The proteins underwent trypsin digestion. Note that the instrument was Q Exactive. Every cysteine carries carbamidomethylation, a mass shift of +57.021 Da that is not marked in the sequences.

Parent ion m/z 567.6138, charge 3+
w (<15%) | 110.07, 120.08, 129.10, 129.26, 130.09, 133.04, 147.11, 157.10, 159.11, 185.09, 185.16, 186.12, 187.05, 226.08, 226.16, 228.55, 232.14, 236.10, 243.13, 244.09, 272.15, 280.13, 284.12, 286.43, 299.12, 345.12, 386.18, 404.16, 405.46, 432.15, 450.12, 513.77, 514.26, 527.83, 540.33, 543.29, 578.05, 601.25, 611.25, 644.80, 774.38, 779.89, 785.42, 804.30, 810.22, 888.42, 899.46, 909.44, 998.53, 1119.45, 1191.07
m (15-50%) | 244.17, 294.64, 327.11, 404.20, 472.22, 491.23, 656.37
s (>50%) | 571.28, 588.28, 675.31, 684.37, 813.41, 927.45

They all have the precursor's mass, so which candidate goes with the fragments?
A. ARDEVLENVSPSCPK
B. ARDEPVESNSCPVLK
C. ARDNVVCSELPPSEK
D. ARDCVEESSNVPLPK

Choose A, ARDEVLENVSPSCPK. Tally of matched b and y ions: 15 for A, 2 for B, 1 for C and 2 for D.

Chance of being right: 0.99
Peak identities: b8 at 927.45, y5 at 588.28, y6 at 675.31, b5 at 571.28, b7 at 813.41, b6 at 684.37, b4 at 472.22, y2 at 244.17, int PSC-H2O at 327.11, y3 at 404.20, y4 at 491.23, y5++ at 294.64, a6 at 656.37, int PSC at 345.12, int EN-H2O at 226.08, y8 at 888.42, y1 at 147.11, int SP at 185.09, a7 at 785.42, y1-H2O at 129.10, a5 at 543.29, int SPSC at 432.15, a8 at 899.46, y2-H2O at 226.16, C(cam) immonium at 133.04, y7 at 774.38, y1-NH3 at 130.09, int SP-CO at 157.10, int EN at 244.09, int LE at 243.13, y3-H2O at 386.18, b9++ iso1 at 514.26, b8-H2O at 909.44, b9++ at 513.77